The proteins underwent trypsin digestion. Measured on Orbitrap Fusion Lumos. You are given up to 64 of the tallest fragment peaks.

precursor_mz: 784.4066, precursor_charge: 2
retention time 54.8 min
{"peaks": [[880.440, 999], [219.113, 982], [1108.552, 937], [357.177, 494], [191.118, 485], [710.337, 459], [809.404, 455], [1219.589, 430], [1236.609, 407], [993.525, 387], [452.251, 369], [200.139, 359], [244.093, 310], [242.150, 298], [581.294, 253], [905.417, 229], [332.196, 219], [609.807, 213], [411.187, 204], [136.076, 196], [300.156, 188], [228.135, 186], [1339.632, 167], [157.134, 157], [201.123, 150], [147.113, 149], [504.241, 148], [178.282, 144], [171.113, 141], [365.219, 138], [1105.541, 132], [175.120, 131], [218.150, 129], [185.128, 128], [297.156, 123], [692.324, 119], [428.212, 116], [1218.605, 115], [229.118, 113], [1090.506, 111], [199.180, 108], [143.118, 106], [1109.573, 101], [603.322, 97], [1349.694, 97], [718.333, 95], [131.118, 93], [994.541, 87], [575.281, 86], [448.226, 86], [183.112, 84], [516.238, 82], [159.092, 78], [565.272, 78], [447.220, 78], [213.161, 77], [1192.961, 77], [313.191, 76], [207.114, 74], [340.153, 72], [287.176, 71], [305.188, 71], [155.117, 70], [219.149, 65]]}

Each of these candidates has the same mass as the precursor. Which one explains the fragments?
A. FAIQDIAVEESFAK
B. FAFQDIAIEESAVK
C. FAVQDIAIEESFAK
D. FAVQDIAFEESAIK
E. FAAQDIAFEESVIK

A fits best. Matching the b and y ions to the spectrum gives 15 for A, 3 for B, 8 for C, 3 for D and 3 for E.

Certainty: high, 99%
Peaks accounted for: 143.12 [internal AV-CO] | 147.11 [y1] | 157.13 [internal AI-CO] | 171.11 [internal AV] | 185.13 [internal AI] | 191.12 [a2] | 200.14 [y2-H2O] | 201.12 [y2-NH3] | 218.15 [y2] | 219.11 [b2] | 229.12 [internal DI] | 242.15 [internal IQ] | 244.09 [internal QD] | 300.16 [internal DIA] | 332.20 [b3] | 357.18 [internal IQD] | 365.22 [y3] | 428.21 [internal AIQD] | 452.25 [y4] | 575.28 [b5] | 581.29 [y5] | 609.81 [y11-H2O++] | 692.32 [y6-H2O] | 710.34 [y6] | 809.40 [y7] | 880.44 [y8] | 993.53 [y9] | 1108.55 [y10] | 1218.61 [y11-H2O] | 1219.59 [y11-NH3] | 1236.61 [y11] | 1349.69 [y12]